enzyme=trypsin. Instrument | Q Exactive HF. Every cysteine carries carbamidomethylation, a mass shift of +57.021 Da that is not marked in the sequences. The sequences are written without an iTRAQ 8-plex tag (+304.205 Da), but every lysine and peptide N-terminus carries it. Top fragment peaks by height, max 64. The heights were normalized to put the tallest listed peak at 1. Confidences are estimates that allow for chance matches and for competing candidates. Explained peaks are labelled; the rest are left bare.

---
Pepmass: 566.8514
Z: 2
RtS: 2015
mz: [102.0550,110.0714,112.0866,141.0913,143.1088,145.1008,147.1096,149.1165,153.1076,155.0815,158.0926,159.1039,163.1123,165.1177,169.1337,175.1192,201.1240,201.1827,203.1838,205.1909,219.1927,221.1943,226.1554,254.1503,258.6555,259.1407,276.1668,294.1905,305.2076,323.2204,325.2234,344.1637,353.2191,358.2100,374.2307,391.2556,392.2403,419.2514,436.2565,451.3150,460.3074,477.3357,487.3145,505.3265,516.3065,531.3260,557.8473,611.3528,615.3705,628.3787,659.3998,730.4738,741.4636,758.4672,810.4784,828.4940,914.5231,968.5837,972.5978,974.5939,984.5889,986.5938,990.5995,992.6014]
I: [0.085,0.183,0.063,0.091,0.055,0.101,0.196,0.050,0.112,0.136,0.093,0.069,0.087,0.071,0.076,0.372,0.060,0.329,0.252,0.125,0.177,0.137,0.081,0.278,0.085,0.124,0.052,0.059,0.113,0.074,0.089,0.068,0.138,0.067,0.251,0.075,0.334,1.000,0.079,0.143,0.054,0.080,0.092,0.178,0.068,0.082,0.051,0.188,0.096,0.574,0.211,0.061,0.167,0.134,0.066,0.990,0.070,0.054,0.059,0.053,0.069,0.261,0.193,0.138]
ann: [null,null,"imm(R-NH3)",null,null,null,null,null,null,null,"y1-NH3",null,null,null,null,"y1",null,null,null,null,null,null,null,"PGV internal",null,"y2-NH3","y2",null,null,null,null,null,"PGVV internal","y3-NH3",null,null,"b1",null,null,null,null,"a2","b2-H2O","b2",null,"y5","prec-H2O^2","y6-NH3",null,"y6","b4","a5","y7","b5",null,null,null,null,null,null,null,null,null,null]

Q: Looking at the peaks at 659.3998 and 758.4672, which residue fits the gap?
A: They sit 99.0674 apart, and that matches valine (V) (residue mass 99.0684).

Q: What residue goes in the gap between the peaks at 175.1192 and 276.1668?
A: A residue mass of 101.0477, that of threonine (T), matches the observed gap of 101.0476.

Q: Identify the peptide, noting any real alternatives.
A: SLPGVVTR
Assignment confidence: secure
Also possible: none

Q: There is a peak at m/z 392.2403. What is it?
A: The ion b1 accounts for m/z 392.2403: the first residue (S), charge 1+.